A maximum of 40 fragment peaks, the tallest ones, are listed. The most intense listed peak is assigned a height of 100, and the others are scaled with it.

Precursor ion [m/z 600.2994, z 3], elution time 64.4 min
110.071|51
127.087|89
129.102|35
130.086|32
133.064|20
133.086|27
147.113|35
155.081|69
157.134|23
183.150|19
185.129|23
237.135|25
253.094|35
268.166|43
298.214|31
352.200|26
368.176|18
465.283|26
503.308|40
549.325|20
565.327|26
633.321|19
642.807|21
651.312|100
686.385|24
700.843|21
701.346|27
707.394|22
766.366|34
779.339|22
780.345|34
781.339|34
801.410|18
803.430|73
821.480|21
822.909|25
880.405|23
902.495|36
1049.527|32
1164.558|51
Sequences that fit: {"GPLMVHDTFDHTSTLK": "99%"}
Chemical formula: C79H123N21O25S
Monoisotopic mass: 1797.8720 Da
Precursor mass error: +2.4 ppm
Explained intensity: 58%
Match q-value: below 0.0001
Stretches of unproven order: G1-P2, T8-F9, T12-L15
Assigned peaks: 110.071 [imm. H]; 127.087 [a2]; 129.102 [y1-H2O]; 130.086 [y1-NH3]; 147.113 [y1]; 155.081 [b2]; 237.135 [int(VH)]; 253.094 [int(HD)]; 268.166 [b3]; 368.176 [int(MVH)]; 549.325 [y5]; 651.312 [y11^2]; 686.385 [y6]; 700.843 [y12^2]; 701.346 [y12^2+i]; 766.366 [y13^2]; 801.410 [y7]; 822.909 [y14^2]; 1049.527 [y9]; 1164.558 [y10]
Another precursor seems to contribute: LALVGLGGDEKK, 2+, precursor 600.35. Ions: 185.129 [b2]; 298.214 [b3]; 633.321 [y6]; 803.430 [y8]; 902.495 [y9]

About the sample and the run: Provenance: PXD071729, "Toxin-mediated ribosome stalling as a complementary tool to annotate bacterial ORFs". The sample was sourced from Mycobacterium tuberculosis H37Rv. Protease: trypsin. For these measurements the instrument was Orbitrap Eclipse.